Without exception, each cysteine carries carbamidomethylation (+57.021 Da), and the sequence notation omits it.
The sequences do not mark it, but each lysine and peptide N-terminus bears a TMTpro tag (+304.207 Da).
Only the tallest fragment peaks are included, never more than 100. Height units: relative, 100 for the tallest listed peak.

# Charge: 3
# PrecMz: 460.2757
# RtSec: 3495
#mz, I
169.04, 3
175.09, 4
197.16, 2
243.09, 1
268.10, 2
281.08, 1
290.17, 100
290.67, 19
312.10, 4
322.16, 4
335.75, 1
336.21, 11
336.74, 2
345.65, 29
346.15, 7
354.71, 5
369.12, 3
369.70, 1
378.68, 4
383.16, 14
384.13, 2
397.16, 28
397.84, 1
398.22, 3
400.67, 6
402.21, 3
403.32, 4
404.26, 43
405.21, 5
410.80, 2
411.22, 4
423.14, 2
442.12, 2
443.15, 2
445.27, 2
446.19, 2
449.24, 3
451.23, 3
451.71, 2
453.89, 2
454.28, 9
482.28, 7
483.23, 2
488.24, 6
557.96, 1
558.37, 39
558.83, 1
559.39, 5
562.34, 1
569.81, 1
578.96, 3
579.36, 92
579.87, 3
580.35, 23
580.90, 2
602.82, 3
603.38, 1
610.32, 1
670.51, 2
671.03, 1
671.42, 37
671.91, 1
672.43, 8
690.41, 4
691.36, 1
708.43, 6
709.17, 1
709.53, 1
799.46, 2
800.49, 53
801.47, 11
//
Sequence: VPGLEPVAHR (very strong)
PTMs: only the fixed ones
Chemical formula: C56[13C]7H104N16[15N]2O16
Calculated monoisotopic mass: 1377.8053 Da
Source protein: Biotin-dependent 3-methylcrotonyl-coenzyme A carboxylase alpha1 subunit (KY5_2917, A0A291Q8X4)
Protein positions: 503-512
Observed mass: 1377.805 Da
Peak labels: y1 = 175.09 | y2 = 312.10 | y3 = 383.16 | y4 = 482.28 | y5 = 579.36 | y5(2+) = 290.17 | y6 = 708.43 | y6(2+) = 354.71 | y7(2+) = 411.22 | y9(2+) = 488.24 | b1 = 404.26 | b3 = 558.37 | b4 = 671.42 | b4(2+) = 336.21 | b5 = 800.49 | b6(2+) = 449.24 | b9(2+) = 602.82 | y6-H2O = 690.41 | y6-H2O(2+) = 345.65 | precursor-H2O(3+) = 454.28 | y3 isotope = 384.13 | b1 isotope = 405.21 | y4 isotope = 483.23 | y6-H2O isotope = 691.36 | b5 isotope = 801.47

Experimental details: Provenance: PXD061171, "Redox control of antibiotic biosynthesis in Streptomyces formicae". Biological source: Streptomyces formicae. Sample details: material: whole-cell biomass; medium: SFM agar; time: 5 days growth. Protein cleavage by trypsin. Acquisition details: instrument Orbitrap Eclipse, fragmentation CID. Low-resolution MS/MS; allow 0.5 m/z on fragment masses.